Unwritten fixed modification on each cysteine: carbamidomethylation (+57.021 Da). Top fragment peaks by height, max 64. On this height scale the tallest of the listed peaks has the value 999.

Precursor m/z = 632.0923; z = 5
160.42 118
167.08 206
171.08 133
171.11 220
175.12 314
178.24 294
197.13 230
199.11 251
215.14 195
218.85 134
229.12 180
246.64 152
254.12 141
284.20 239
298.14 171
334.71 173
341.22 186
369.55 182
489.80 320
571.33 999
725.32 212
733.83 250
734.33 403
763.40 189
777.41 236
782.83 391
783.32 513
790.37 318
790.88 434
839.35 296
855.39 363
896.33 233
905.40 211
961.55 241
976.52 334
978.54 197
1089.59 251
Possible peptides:
1) LGLAVIHGEAQCTELDMDDGRHS[Phospho]PPMVK (0.90)
Mods: phosphorylation on S23
Error: +0.4 ppm
Cleavages seen: 8 of 27
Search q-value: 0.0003
Protein: Phosphoribosyl pyrophosphate synthase-associated protein 1 (Prpsap1, Q9D0M1)
Species: Mus musculus
Peak labels: y5+ = 571.33 | y12++ = 725.32 | y13++ +D = 782.83 | y14++ +L = 839.35 | b2+ +LG = 171.11 | b3+ +L = 284.20 | b10+ = 961.55 | b11+ +Q = 1089.59 | y7-H3PO4+ = 777.41 | y13-H3PO4++ = 733.83 | y14-H3PO4++ = 790.37 | y16-H3PO4++ = 905.40 | int. GLAV = 341.22 | y13-H3PO4++ iso1 = 734.33 | y13++ iso1 = 783.32

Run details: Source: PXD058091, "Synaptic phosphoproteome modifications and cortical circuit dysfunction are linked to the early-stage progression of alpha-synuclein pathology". Sample species: Mus musculus. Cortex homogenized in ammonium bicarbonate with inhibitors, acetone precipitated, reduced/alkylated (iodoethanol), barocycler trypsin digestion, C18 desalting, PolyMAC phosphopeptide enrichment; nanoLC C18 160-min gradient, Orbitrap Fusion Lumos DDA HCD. Experimental condition: strain: C57; material: sensorimotor cortex homogenate; treatment: alpha-synuclein preformed fibrils; time: 3 months post-injection; extract: phosphopeptide enrichment (PolyMAC). Proteolysis was carried out with trypsin. Tandem mass spectra were obtained on Orbitrap Fusion Lumos by means of HCD fragmentation.